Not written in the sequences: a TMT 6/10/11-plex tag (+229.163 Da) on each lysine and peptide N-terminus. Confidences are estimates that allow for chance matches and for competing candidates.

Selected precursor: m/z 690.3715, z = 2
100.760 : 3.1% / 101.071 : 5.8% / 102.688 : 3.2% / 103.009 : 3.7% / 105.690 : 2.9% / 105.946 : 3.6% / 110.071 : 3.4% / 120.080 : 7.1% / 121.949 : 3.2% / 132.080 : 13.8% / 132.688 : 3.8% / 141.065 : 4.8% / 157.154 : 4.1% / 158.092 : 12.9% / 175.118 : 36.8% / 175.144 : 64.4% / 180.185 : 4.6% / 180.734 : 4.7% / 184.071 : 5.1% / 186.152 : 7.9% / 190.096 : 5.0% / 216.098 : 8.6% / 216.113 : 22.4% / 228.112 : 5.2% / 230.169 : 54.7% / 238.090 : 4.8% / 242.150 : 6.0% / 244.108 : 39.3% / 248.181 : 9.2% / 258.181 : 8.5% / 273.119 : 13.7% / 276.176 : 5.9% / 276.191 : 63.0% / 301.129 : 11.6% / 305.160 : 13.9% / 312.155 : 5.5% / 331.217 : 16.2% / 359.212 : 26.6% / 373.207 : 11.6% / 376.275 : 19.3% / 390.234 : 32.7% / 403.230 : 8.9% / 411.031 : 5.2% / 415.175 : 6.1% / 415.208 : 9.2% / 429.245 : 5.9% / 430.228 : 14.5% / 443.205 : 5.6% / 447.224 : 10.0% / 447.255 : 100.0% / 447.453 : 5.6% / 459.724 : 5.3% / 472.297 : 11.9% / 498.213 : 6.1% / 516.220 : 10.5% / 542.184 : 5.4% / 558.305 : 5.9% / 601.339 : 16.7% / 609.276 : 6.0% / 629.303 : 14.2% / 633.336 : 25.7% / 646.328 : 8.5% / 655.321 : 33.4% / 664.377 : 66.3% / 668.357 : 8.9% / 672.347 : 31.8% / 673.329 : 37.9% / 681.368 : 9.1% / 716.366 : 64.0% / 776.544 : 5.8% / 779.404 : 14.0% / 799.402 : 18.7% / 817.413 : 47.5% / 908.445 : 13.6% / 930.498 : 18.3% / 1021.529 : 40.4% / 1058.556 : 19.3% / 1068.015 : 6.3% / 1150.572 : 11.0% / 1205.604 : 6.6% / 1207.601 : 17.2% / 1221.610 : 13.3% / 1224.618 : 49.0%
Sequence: ELEDTLQFR
Probability: 0.99
Elemental formula: C58[13C]4H99N14[15N]O20
Monoisotopic mass: 1378.7295 Da
Explained intensity: 37%
Backbone bonds with an ion: 8 of 8
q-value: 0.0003
Observed mass: 1378.728 Da
Residues whose order the peaks leave open: none
Matched peaks:
Q immonium	101.071
F immonium	120.080
y1-NH3	158.092
y1	175.118
intact tag	230.169
y2-NH3	305.160
a1	331.217
b1	359.212
b2	472.297
b3	601.339
y5	664.377
precursor-H2O++	681.368
b4	716.366
y6	779.404
b5-H2O	799.402
b5	817.413
y7	908.445
b6	930.498
y8	1021.529
b7	1058.556

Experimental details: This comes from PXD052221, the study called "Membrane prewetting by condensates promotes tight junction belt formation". The sample derives from Canis lupus familiaris. Recorded for this sample: strain: MDCK-II. Protease: trypsin. Instrument of acquisition: Orbitrap Fusion Lumos.